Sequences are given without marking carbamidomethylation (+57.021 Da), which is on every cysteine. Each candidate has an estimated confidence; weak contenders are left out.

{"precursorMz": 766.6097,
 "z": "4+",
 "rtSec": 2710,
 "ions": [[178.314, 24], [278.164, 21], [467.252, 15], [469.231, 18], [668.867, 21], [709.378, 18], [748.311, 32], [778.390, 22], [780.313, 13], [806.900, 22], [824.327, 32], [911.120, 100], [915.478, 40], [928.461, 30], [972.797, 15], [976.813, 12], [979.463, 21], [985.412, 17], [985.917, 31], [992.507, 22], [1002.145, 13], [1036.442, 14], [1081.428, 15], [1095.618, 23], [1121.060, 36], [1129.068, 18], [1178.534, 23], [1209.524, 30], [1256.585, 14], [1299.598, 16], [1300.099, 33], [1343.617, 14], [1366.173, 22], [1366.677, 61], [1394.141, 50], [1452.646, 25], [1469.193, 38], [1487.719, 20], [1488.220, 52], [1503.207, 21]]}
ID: (-17.03)-QDCEYKDAAKAATGECTATVGKRSSTKF
How sure: 90%
Mods: cyclisation to pyroglutamate on the N-terminus
Chemical formula: C127H203N37O47S2
Monoisotopic mass: 3062.4073 Da
Share of listed intensity explained: 50%
Protein: Kininogen-1 (KNG1, P01042)
Position in protein: 92-119
Taxon: Homo sapiens
Order not fixed by the main ion series: D2-K6, D7-A9, A11-T13, E15-A18, V20-K22, K27-F28
Annotation:
m/z 278.16: z2
m/z 467.25: z4+H
m/z 709.38: z6
m/z 778.39: z14^2+
m/z 806.90: z15^2+
m/z 824.33: c6
m/z 928.46: z18^2+
m/z 979.46: z27^3+
m/z 985.92: c18^2+
m/z 992.51: z19^2+
m/z 1036.44: c19^2+
m/z 1081.43: c9
m/z 1095.62: z10+H
m/z 1121.06: z22^2+
m/z 1129.07: y22^2+
m/z 1178.53: c22^2+
m/z 1209.52: c10
m/z 1256.59: c23^2+
m/z 1300.10: c24^2+
m/z 1343.62: c25^2+
m/z 1394.14: c26^2+
m/z 1452.65: c13

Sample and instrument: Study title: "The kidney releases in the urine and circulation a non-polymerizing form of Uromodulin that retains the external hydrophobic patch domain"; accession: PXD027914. In terms of species, the sample is from Homo sapiens. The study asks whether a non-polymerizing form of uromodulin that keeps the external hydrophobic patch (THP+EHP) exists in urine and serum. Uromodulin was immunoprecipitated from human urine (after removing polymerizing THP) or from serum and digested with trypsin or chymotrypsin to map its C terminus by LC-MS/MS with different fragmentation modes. Sample details: method: Orbitrap Fusion Lumos, chymotrypsin digest, EThcD. The sample was digested using chymotrypsin. Acquired with EThcD fragmentation.